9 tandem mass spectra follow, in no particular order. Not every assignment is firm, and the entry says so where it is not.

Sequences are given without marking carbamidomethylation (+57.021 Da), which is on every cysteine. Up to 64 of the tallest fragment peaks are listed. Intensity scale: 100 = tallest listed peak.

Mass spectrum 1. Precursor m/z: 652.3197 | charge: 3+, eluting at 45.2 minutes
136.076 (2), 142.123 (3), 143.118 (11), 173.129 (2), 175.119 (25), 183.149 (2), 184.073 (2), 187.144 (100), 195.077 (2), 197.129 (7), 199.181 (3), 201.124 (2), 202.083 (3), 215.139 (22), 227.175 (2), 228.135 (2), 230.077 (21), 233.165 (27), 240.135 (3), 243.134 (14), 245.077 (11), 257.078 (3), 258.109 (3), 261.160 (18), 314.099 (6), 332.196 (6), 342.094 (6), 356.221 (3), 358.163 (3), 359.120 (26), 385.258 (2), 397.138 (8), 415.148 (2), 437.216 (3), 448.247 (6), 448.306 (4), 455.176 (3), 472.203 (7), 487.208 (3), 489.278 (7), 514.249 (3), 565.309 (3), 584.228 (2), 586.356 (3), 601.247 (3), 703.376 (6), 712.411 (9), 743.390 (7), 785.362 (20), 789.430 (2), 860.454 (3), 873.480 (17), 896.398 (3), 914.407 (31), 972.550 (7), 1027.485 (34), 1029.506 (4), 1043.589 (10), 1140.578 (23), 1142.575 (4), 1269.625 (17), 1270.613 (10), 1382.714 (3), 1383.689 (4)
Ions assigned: 175.119 = y1 +R, 437.216 = y3 +FD, 565.309 = y4 +K, 785.362 = y6 +GM[Dioxidation], 914.407 = y7 +E, 1027.485 = y8 +I, 514.249 = y8++, 1140.578 = y9 +I, 1269.625 = y10 +E, 1382.714 = y11 +L, 215.139 = b2 +TL, 896.398 = y7-H2O, 197.129 = b2-H2O, 187.144 = a2, 199.181 = internal-II-CO, 202.083 = internal-ND-CO, 227.175 = internal-II, 228.135 = internal-LN, 230.077 = internal-ND, 243.134 = internal-EL, 245.077 = internal-DE, 356.221 = internal-LEI, 358.163 = internal-DEL, 359.120 = internal-NDE, 472.203 = internal-LNDE, 487.208 = internal-DELE
Proposed peptide: TLNDELEIIEGM[Dioxidation]KFDR
ID confidence: 90%
Other possibilities: -
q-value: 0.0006; Protein match: 60 kDa heat shock protein, mitochondrial (HSPD1, P10809)

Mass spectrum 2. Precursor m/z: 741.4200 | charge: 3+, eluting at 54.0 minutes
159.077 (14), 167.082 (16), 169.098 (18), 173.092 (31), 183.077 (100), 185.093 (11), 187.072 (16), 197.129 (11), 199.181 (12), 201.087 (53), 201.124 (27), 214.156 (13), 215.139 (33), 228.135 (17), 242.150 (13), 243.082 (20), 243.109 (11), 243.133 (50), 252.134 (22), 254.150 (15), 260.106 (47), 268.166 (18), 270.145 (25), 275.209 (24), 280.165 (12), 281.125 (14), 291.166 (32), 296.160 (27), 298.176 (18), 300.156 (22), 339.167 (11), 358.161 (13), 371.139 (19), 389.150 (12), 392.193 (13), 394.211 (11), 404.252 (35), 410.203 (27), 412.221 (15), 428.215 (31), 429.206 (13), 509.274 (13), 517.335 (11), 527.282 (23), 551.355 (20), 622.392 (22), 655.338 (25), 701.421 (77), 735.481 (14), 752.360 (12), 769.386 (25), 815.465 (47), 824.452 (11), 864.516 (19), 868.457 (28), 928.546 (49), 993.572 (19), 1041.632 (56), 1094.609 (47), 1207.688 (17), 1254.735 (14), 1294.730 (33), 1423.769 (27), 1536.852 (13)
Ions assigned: 291.166 = y3 +GSK, 404.252 = y4 +I, 517.335 = y5 +L, 701.421 = y7 +PS, 815.465 = y8 +N, 928.546 = y9 +I, 1041.632 = y10 +L, 1254.735 = y12 +NV, 201.087 = b2 +[Acetyl]-AS, 183.077 = b2-H2O, 296.160 = b3-H2O, 173.092 = a2, 252.134 = internal-PAT-H2O, 270.145 = internal-PAT, 280.165 = internal-SIP-H2O, 298.176 = internal-SIP, 412.221 = internal-INPS, 428.215 = internal-PATSA, 527.282 = internal-PATSAV
Proposed peptide: [Acetyl]-ASIPATSAVQNVLINPSLIGSK
ID confidence: 40%
Other possibilities: -

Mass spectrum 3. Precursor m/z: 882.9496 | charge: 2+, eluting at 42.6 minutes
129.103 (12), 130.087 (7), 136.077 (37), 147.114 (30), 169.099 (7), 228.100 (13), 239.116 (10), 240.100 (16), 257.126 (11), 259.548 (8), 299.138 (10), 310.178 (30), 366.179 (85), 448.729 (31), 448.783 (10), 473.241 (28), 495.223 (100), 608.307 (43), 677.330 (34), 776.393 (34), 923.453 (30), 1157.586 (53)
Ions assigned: 147.114 = y1 +K, 310.178 = y2 +Y, 473.241 = y3 +Y, 1157.586 = y9, 366.179 = b3 +[Formyl]-SIH, 495.223 = b4 +E, 608.307 = b5 +L, 923.453 = b8 +SVE, 129.103 = y1-H2O, 130.087 = y1-NH3, 677.330 = b6-H2O, 776.393 = b7-H2O, 257.126 = internal-QQ, 136.077 = Y immonium
Proposed peptide: [Formyl]-SIHELSVEQQLYYK
ID confidence: 80%
Other possibilities: S[Formyl]IHELSVEQQLYYK, 10%
The site of the modification is ambiguous.
Protein match: Transcription initiation factor TFIID subunit 6 (TAF6, P49848)

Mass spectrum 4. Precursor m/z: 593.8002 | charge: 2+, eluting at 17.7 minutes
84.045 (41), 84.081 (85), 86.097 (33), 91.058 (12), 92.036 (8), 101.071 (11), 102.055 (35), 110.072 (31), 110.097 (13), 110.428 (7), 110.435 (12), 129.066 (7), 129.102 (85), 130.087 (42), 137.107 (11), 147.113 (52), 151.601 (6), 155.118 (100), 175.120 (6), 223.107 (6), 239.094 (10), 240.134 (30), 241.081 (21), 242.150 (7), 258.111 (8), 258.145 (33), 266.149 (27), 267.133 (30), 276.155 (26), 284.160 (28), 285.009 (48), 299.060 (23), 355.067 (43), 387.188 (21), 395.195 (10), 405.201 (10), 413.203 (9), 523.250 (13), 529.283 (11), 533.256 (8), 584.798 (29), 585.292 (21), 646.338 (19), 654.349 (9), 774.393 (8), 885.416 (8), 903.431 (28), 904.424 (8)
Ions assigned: 147.113 = y1 +K, 276.155 = y2 +E, 405.201 = y3 +E, 533.256 = y4 +Q, 267.133 = y4++, 646.338 = y5 +L, 774.393 = y6 +Q, 903.431 = y7 +E, 284.160 = b2 +[Delta:H(2)C(2)]-EK, 413.203 = b3 +E, 654.349 = b5 +QL, 129.102 = y1-H2O, 130.087 = y1-NH3, 258.145 = y2-H2O, 387.188 = y3-H2O, 885.416 = y7-H2O, 266.149 = b2-H2O, 395.195 = b3-H2O, 523.250 = b4-H2O, 584.798 = p-H2O++, 585.292 = p-NH3++, 242.150 = internal-QL, 258.111 = internal-EQ, 84.045 = E-H2O immonium, 84.081 = K-NH3 immonium, 86.097 = L/I immonium, 101.071 = Q immonium, 102.055 = E immonium
Proposed peptide: [Delta:H(2)C(2)]-EKEQLQEEK
ID confidence: 75%
Other possibilities: -

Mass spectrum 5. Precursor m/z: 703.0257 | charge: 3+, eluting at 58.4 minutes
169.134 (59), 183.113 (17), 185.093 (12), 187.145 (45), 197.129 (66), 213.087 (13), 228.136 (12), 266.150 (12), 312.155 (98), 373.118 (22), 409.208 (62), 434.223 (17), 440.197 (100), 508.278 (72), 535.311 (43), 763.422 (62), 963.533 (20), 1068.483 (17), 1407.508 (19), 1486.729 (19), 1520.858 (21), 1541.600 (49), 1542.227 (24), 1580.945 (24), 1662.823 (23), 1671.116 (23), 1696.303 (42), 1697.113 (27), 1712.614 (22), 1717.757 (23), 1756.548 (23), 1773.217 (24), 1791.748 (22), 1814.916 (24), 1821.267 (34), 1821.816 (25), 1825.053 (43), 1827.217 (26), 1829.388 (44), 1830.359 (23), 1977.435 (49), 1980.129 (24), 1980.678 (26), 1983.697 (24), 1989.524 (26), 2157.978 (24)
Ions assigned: 535.311 = y5, 763.422 = y7 +VE, 963.533 = y9 +TV, 197.129 = b2 +[Delta:H(2)C(2)]-VA, 312.155 = b3 +D, 409.208 = b4 +P, 508.278 = b5 +V, 169.134 = a2
Proposed peptide: [Delta:H(2)C(2)]-VADPVVTFCETVVETSSLK
ID confidence: 40%
Other possibilities: -

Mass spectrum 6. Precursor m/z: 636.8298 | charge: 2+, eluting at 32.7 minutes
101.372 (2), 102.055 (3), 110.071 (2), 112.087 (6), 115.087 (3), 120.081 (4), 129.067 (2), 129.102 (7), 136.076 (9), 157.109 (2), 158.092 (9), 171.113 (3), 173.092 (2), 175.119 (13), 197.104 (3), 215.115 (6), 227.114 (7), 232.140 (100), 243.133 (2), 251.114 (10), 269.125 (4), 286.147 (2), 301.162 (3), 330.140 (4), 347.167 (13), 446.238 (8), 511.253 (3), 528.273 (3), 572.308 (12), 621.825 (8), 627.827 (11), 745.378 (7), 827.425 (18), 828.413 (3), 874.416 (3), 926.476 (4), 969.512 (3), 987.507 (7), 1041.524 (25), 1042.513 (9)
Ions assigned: 175.119 = y1 +R, 232.140 = y2 +G, 347.167 = y3 +D, 446.238 = y4 +V, 572.308 = y12++, 827.425 = b9, 1041.524 = b11 +VD, 157.109 = y1-H2O, 158.092 = y1-NH3, 215.115 = y2-NH3, 330.140 = y3-NH3, 102.055 = a1, 627.827 = p-H2O++, 129.067 = internal-GA, 112.087 = R-NH3 immonium
Proposed peptide: [Acetyl]-SVVKGGAADVDGR
ID confidence: 40%
Other possibilities: -

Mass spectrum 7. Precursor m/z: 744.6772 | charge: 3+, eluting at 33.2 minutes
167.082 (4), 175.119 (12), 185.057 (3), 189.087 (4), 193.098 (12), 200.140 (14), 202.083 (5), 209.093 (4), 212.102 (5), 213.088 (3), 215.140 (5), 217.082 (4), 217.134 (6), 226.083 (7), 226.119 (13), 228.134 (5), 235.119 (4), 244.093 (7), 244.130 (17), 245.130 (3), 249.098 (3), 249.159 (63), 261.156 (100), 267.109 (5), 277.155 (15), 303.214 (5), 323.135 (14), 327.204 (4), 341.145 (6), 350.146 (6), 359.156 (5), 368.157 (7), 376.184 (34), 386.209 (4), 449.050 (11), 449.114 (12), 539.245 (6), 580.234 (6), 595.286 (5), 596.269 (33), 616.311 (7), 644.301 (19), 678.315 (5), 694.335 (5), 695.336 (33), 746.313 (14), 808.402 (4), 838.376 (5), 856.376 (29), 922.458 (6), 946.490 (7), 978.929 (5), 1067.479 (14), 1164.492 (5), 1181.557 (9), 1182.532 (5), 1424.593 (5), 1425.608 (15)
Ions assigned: 261.156 = y2 +NK, 376.184 = y3 +N[Deamidated], 539.245 = y4 +Y, 596.269 = y5 +G, 695.336 = y6 +V, 922.458 = y8 +NI, 277.155 = b2 +YL, 644.301 = b5 +TEH, 856.376 = b7 +PD, 1067.479 = b9 +PN, 1424.593 = b12 +NEN, 244.130 = y2-NH3, 359.156 = y3-NH3, 678.315 = y6-NH3, 838.376 = b7-H2O, 1164.492 = b10-NH3, 249.159 = a2, 616.311 = a5, 200.140 = internal-NI-CO, 212.102 = internal-PN, 213.088 = internal-PD, 215.140 = internal-LT, 226.083 = internal-NE-H2O, 228.134 = internal-NI, 235.119 = internal-HP, 244.093 = internal-NE, 249.098 = internal-EH-H2O, 267.109 = internal-EH, 327.204 = internal-NIV, 350.146 = internal-HPD, 368.157 = internal-TEH
Proposed peptide: YLTEHPDPNNENIVGYN[Deamidated]NK
ID confidence: 95%
Other possibilities: -
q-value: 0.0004; Protein match: Pre-mRNA-processing-splicing factor 8 (PRPF8, Q6P2Q9)

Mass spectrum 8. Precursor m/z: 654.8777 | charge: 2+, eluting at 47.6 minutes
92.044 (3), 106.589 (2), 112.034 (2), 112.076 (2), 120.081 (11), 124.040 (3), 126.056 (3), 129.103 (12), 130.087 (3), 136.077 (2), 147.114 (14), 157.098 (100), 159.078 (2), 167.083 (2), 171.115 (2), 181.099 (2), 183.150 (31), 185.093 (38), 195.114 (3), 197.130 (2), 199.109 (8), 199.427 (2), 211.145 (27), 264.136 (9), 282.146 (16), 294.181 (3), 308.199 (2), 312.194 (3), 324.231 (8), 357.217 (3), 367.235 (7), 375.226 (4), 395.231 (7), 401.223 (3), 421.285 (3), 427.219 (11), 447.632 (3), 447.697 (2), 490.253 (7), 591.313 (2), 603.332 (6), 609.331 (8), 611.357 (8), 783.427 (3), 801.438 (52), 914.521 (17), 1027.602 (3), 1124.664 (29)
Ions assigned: 147.114 = y1 +K, 375.226 = y3 +S[Formyl]L, 490.253 = y4 +D, 603.332 = y5 +L, 801.438 = y7 +PT, 401.223 = y7++, 914.521 = y8 +L, 1027.602 = y9 +I, 1124.664 = y10 +P, 611.357 = y11++ +P, 185.093 = b2 +SP, 282.146 = b3 +P, 395.231 = b4 +I, 129.103 = y1-H2O, 130.087 = y1-NH3, 357.217 = y3-H2O, 783.427 = y7-H2O, 167.083 = b2-H2O, 264.136 = b3-H2O, 157.098 = a2, 367.235 = a4, 171.115 = internal-PT-CO, 181.099 = internal-PT-H2O, 183.150 = internal-PI-CO, 195.114 = internal-PP, 199.109 = internal-PT, 211.145 = internal-PI, 294.181 = internal-LPT-H2O, 308.199 = internal-PPI, 312.194 = internal-LPT, 324.231 = internal-PIL, 421.285 = internal-PPIL, 427.219 = internal-PTLD
Proposed peptide: SPPILPTLDS[Formyl]LK
ID confidence: 90%
Other possibilities: -
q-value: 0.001; Protein match: Poly(A) RNA polymerase, mitochondrial (MTPAP, Q9NVV4)

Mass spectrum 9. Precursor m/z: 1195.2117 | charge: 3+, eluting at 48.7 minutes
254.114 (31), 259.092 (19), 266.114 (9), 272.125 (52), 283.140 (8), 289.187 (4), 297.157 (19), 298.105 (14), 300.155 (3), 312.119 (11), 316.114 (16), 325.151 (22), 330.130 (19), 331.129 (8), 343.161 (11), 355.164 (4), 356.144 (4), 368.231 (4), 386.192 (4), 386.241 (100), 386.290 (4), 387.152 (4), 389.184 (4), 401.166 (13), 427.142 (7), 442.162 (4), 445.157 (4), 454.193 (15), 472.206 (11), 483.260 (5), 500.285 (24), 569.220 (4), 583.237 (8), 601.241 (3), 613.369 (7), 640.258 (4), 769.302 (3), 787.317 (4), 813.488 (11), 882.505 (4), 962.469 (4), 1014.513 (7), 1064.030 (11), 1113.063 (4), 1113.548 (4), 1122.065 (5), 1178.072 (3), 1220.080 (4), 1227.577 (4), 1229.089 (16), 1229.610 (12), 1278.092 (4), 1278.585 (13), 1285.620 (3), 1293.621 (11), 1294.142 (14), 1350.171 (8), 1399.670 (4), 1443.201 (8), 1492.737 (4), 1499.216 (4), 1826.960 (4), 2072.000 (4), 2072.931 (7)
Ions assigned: 289.187 = y3 +AAK, 386.241 = y4 +P, 500.285 = y5 +N, 613.369 = y6 +L, 813.488 = y8 +SL, 962.469 = y17++, 1278.092 = y23++, 272.125 = b3 +EAA, 343.161 = b4 +A, 472.206 = b5 +E, 601.241 = b6 +E, 787.317 = b8 +GE, 368.231 = y4-H2O, 483.260 = y5-NH3, 882.505 = y9-H3PO4, 1014.513 = y19-H3PO4++, 1293.621 = y24-H3PO4++, 1350.171 = y25-H3PO4++, 1443.201 = y27-H3PO4++, 254.114 = b3-H2O, 325.151 = b4-H2O, 454.193 = b5-H2O, 583.237 = b6-H2O, 640.258 = b7-H2O, 769.302 = b8-H2O, 259.092 = internal-EE, 283.140 = internal-NPA, 298.105 = internal-EEG-H2O, 300.155 = internal-GEL, 312.119 = internal-AEE-H2O, 316.114 = internal-EEG, 330.130 = internal-AEE, 387.152 = internal-AEEG, 401.166 = internal-AAEE, 445.157 = internal-EEGE
Proposed peptide: EAAAEEGELESQDVSDLTTVEREDS[Phospho]SLLNPAAK
ID confidence: 75%
Other possibilities: EAAAEEGELESQDVSDLT[Phospho]TVEREDSSLLNPAAK, 5%; EAAAEEGELESQDVSDLTT[Phospho]VEREDSSLLNPAAK, 5%; EAAAEEGELESQDVSDLTTVEREDSS[Phospho]LLNPAAK, 5%
The site of the modification is ambiguous.
Protein match: Transcription initiation factor TFIID subunit 11 (TAF11, Q15544)

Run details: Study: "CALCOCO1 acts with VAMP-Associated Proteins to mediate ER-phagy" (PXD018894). The sample was obtained from Homo sapiens. Conditions of this sample: strain: Flp-In T-REx HEK293; material: cell lysate; genotype: stable expression of EGFP-CALCOCO1; treatment: bait: EGFP-CALCOCO1; extract: GFP immunoprecipitate. The proteins underwent trypsin digestion. MS instrument: Q Exactive | fragmentation: HCD.